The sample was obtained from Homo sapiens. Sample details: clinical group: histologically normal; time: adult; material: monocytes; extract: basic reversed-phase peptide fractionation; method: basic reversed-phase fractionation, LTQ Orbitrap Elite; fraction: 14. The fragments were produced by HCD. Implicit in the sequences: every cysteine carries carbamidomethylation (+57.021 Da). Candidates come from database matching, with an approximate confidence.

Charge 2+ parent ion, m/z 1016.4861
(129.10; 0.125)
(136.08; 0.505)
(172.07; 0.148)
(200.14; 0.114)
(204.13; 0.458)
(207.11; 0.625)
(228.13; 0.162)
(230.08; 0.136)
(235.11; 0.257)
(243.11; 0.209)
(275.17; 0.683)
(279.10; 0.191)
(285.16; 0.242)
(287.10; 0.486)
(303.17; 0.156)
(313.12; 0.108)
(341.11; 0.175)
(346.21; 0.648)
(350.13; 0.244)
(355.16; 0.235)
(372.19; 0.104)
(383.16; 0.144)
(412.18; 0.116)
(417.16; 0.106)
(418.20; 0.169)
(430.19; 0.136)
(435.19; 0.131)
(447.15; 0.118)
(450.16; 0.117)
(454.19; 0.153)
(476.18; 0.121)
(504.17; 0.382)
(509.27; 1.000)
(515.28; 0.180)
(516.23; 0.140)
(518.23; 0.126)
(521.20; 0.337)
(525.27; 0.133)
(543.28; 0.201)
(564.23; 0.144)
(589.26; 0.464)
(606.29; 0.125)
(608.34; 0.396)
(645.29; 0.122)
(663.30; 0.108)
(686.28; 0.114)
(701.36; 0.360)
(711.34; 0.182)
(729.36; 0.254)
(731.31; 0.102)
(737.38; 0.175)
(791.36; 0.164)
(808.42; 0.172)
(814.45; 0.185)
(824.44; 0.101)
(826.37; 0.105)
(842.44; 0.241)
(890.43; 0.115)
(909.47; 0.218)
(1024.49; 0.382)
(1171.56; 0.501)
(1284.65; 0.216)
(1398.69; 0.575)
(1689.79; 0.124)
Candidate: AYDNGINLFDTAEVYAAGK (99%)
Chemical formula: C91H134N22O31 | Theoretical neutral mass: 2030.9585 Da | Precursor mass error: -0.4 ppm | Share of listed intensity explained: 64% | Bond coverage: 15 of 18 | Source protein: Voltage-gated potassium channel subunit beta-2 (KCNAB2, Q13303) | Measured neutral mass: 2030.958 Da
Marked peaks: 509.27 [y5] | 275.17 [y3] | 346.21 [y4] | 207.11 [a2] | 1398.69 [y13] | 136.08 [imm. Y] | 1171.56 [y11] | 287.10 [internal-DNG] | 204.13 [y2] | 608.34 [y6] | 1024.49 [y10] | 504.17 [b5-NH3] | 521.20 [b5] | 235.11 [b2] | 350.13 [b3] | 285.16 [internal-NGI] | 909.47 [y9] | 1284.65 [y12] | 279.10 [internal-YD] | 737.38 [y7] | 808.42 [y8] | 228.13 [internal-IN] | 172.07 [internal-NG] | 230.08 [internal-DN] | 435.19 [internal-FDTA] | 129.10 [y1-H2O] | 447.15 [b4-NH3] | 450.16 [internal-YDNG] | 890.43 [y17-H2O^2+] | 200.14 [internal-IN-CO] | 417.16 [internal-DTAE]